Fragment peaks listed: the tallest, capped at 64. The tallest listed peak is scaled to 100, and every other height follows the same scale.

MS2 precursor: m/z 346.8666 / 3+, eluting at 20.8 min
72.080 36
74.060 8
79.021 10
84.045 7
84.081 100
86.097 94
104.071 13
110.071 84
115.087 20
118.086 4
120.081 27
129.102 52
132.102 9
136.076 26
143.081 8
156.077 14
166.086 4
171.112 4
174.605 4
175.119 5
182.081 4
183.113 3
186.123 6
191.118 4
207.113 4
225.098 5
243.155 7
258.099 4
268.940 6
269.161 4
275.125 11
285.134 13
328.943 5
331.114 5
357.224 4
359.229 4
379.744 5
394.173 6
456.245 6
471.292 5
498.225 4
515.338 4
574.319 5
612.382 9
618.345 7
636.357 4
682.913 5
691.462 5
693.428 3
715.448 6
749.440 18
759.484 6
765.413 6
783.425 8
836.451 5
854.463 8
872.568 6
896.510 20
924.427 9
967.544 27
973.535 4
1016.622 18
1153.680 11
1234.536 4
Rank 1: AAFHKKSHL - secure, 99%
Mods: none; Elemental formula: C48H75N15O11; Monoisotopic mass: 1037.5770 Da; Mass error: +0.9 ppm; Explained intensity: 50%; Cleavages seen: 6 of 8; From protein: Periodic tryptophan protein 2 homolog (PWP2, Q15269); Taxon: Homo sapiens; Observed mass: 1037.578 Da; Order not fixed by the main ion series: K5-S7
Interpreted peaks:
y1+: 132.102
y2+: 269.161
y5+: 612.382
y6+: 749.440
y7+: 896.510
y8+: 967.544
b2+: 143.081
a2+: 115.087
imm(K-NH3): 84.081
imm(L/I): 86.097
imm(H): 110.071
imm(F): 120.081

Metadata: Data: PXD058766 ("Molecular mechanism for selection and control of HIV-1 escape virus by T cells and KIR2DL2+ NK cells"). Organisms in this study: Homo sapiens and Human immunodeficiency virus 1. Sample details: strain: CD4.221-C*12:02; material: B lymphoblastoid cells; treatment: HIV-1 NL4-3 PolV472A infection; genotype: virus Pol V472A mutant; time: 3 days post infection; extract: HLA class I peptides (W6/32 immunoprecipitation); fraction: even fraction pool. Note that the peptides were measured with no protease digestion. Spectra from Q Exactive HF.